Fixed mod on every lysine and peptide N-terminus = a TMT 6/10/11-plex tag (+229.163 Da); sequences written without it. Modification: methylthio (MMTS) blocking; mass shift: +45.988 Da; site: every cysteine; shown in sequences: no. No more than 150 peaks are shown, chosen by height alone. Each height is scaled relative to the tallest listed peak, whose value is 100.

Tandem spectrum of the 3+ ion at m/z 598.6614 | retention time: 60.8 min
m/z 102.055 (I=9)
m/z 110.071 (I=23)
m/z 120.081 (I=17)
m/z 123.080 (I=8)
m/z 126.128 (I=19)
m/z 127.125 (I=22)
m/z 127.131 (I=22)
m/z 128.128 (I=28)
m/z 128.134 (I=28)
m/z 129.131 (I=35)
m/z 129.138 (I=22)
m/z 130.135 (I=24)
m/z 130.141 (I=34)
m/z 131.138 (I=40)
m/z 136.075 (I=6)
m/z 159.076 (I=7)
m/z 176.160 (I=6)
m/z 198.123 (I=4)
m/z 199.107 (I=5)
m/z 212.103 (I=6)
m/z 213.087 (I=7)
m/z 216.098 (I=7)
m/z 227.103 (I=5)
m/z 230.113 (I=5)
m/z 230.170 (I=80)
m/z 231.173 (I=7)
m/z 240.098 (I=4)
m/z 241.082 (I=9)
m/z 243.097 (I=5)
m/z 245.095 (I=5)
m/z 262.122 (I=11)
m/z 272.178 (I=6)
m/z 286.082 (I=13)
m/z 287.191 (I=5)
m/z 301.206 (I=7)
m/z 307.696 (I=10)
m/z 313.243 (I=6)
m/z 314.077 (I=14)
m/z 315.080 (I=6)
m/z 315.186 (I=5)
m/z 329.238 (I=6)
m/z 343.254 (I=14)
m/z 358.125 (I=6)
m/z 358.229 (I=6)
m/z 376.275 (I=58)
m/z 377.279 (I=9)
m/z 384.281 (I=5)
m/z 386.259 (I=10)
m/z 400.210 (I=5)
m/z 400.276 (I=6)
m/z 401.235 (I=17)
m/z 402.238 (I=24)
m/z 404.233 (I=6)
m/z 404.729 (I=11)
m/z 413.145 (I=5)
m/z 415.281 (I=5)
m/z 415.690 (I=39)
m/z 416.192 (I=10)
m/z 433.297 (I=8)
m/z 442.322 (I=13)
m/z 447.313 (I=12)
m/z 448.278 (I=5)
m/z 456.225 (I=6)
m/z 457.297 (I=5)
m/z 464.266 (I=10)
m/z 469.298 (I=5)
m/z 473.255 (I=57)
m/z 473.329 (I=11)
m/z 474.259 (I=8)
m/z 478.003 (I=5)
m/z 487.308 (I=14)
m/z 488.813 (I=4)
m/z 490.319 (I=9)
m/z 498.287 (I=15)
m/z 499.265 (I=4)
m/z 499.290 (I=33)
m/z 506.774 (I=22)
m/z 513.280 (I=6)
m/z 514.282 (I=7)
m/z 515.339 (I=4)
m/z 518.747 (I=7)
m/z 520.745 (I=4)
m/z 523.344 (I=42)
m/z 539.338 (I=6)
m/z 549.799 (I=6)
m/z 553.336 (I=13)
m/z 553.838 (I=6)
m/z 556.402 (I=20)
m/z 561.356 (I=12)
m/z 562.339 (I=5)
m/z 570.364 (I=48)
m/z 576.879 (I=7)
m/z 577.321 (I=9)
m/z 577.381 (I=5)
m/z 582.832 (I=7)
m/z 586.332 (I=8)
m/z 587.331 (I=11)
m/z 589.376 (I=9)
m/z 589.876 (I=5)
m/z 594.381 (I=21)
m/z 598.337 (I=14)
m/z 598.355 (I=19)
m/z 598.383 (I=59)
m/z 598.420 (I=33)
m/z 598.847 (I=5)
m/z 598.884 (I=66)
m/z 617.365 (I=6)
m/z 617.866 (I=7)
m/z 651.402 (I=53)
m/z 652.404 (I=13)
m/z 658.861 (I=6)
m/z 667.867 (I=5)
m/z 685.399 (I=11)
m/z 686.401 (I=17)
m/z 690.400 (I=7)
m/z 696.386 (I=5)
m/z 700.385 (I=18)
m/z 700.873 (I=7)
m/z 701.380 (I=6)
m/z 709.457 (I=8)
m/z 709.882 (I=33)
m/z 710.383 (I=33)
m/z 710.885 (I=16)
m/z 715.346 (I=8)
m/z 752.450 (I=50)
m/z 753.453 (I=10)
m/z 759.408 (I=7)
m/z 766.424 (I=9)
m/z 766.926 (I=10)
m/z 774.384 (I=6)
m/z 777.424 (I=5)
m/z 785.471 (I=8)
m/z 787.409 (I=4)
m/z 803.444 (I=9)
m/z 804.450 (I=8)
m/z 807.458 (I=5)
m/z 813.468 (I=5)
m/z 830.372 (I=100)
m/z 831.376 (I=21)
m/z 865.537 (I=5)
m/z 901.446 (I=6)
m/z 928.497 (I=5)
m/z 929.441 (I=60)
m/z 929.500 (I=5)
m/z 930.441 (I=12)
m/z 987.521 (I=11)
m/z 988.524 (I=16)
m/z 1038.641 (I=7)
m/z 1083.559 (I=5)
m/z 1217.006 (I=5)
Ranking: {"GADP(ox)EDVITGAFK": 0.75, "other": 0.25}
Neutral mass: 1792.962 Da
Annotation: 102.055 imm E, 120.081 imm F, 126.128 reporter, 127.125 reporter, 127.131 reporter, 128.128 reporter, 128.134 reporter, 129.131 reporter, 129.138 reporter, 130.135 reporter, 130.141 reporter, 131.138 reporter, 212.103 int. TGA-H2O, 230.113 int. TGA, 230.170 whole tag, 231.173 whole tag M+1, 287.191 b1, 358.125 int. DP(ox)E, 358.229 b2, 376.275 y1, 377.279 y1 M+1, 473.255 b3, 474.259 b3 M+1, 523.344 y2, 594.381 y3, 651.402 y4, 652.404 y4 M+1, 715.346 b5, 752.450 y5, 753.453 y5 M+1, 830.372 b6, 831.376 b6 M+1, 865.537 y6, 901.446 a7, 929.441 b7, 930.441 b7 M+1

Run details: The sample was obtained from Mus musculus. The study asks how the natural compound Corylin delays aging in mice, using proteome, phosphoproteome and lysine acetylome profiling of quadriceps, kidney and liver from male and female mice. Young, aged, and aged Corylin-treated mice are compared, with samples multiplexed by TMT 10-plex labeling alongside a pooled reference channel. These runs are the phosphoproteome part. Digested with trypsin. Instrument = Orbitrap Fusion Lumos.